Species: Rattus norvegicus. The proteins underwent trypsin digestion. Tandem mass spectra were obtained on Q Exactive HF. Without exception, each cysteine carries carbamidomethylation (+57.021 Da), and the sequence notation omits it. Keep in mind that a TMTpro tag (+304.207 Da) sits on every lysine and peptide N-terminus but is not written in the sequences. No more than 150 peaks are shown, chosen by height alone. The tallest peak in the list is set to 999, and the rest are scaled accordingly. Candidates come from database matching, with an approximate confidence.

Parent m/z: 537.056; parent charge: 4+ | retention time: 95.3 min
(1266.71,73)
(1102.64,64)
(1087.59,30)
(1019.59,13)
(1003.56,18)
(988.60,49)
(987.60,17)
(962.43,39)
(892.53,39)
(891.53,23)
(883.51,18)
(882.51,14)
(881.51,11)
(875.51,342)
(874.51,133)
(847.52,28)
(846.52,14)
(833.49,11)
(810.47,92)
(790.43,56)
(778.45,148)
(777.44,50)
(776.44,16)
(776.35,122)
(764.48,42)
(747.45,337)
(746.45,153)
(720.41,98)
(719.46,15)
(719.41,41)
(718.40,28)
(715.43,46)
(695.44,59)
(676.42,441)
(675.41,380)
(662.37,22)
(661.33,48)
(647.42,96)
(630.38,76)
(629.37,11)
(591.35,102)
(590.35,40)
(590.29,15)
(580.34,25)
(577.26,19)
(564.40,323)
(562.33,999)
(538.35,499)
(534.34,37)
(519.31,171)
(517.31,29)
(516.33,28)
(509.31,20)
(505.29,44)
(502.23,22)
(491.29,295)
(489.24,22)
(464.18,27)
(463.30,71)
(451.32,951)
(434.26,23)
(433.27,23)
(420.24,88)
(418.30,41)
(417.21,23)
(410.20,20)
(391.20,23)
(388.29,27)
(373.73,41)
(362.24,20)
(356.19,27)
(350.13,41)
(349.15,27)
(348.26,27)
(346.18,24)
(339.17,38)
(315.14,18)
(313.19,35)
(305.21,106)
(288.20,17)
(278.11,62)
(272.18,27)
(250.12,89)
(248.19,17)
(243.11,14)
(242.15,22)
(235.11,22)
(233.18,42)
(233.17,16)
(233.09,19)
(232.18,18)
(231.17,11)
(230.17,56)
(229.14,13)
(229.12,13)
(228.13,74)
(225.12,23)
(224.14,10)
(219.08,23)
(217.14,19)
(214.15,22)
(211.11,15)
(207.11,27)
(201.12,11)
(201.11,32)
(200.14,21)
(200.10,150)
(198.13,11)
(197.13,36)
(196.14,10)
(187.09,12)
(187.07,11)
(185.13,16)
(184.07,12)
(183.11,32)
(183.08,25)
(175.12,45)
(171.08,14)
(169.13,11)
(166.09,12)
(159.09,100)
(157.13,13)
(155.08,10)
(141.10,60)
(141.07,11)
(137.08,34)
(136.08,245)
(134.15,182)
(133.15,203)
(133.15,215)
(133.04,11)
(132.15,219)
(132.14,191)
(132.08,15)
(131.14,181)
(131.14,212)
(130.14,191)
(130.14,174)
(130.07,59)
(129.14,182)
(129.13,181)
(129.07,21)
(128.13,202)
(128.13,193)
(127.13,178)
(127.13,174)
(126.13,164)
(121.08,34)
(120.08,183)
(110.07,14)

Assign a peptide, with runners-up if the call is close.
WAIAQLNYADMLK
Posterior probability: 99%

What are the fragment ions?
tag reporter (126.13); tag reporter (127.13); tag reporter (127.13); tag reporter (128.13); tag reporter (128.13); tag reporter (129.13); tag reporter (129.14); tag reporter (130.14); tag reporter (130.14); tag reporter (131.14); tag reporter (131.14); tag reporter (132.14); tag reporter (132.15); tag reporter (133.15); tag reporter (133.15); tag reporter (134.15); imm(Y) (136.08); imm(Y) M+1 (137.08); internal-AI-CO (157.13); imm(W) (159.09); internal-AI (185.13); internal-AD (187.07); internal-AQ (200.10); internal-LN-CO (200.14); internal-AQ M+1 (201.11); internal-YA-CO (207.11); internal-QL-CO (214.15); internal-LN (228.13); internal-LN M+1 (229.14); internal-YA (235.11); internal-QL (242.15); internal-NY-CO (250.12); internal-NY (278.11); tag ion (305.21); internal-IAQ (313.19); internal-NYA (349.15); internal-YAD (350.13); internal-QLN (356.19); internal-LNY (391.20); y1 (451.32); a1 (463.30); internal-NYAD (464.18); b1 (491.29); a2 (534.34); b2 (562.33); y2 (564.40); a3 (647.42); b3 (675.41); y3 (695.44); b4 (746.45); y4 (810.47); a5 (846.52); b5 (874.51); y5 (881.51); b6 (987.60)
Likely interfering peptide: DVAQIFNNILR (3+), giving y1 (175.12); y2 (288.20); b2 (519.31); b3 (590.35); y5 (629.37); b4 (718.40); y6 (776.44)